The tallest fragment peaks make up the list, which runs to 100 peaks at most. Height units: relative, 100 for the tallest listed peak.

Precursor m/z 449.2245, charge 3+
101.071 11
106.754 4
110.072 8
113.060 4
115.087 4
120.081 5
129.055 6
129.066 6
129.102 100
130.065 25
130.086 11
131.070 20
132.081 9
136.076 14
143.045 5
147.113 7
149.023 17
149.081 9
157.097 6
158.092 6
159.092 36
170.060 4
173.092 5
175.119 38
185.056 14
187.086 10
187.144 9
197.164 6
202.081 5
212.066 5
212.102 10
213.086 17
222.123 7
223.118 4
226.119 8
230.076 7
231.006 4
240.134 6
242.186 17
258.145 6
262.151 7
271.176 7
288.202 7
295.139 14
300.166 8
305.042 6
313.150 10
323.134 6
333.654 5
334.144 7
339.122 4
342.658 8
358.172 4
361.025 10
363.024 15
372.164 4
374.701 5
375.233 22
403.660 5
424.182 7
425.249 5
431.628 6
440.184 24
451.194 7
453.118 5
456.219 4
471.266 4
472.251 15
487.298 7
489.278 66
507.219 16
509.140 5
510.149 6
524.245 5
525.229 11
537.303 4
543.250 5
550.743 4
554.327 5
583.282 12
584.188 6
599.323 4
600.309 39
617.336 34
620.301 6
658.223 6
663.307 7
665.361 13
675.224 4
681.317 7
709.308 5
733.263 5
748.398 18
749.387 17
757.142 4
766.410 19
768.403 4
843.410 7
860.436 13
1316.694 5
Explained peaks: 175.119 [y1 +R]; 288.202 [y2 +I]; 375.233 [y3 +S]; 489.278 [y4 +N]; 617.336 [y5 +Q]; 860.436 [y7 +GW]; 230.076 [b2 +DN]; 358.172 [b3 +K]; 543.250 [b5 +QG]; 158.092 [y1-NH3]; 271.176 [y2-NH3]; 471.266 [y4-H2O]; 472.251 [y4-NH3]; 599.323 [y5-H2O]; 600.309 [y5-NH3]; 300.166 [y5-H2O++]; 843.410 [y7-NH3]; 212.066 [b2-H2O]; 202.081 [a2]; 372.164 [int(QGW)]; 101.071 [immonium Q]; 159.092 [immonium W]
Plausible peptides:
#1 DNKQGWQNSIR	near certain, 99%
Molecular formula: C56H88N20O19
Theoretical neutral mass: 1344.6535 Da
Precursor mass error: -1.3 ppm
Share of listed intensity explained: 32%
Bonds covered: 9 of 10
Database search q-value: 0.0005
Source protein: Forkhead box protein C1 (FOXC1, Q12948)
Protein positions: 117-127
Species: Homo sapiens
Order taken from the database: D1-N2

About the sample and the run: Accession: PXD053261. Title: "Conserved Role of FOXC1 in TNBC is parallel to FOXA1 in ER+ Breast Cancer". Sample origin: Homo sapiens. Recorded for this sample: strain: BT-549; material: cells (chromatin lysate); health: triple-negative breast cancer; medium: RPMI 1640 with 10% FBS; treatment: anti-FOXC1 pull-down; extract: RIME immunoprecipitation, on-bead tryptic digest. The digest was prepared with trypsin. Fragment spectra were generated by HCD and measured on Q Exactive HF.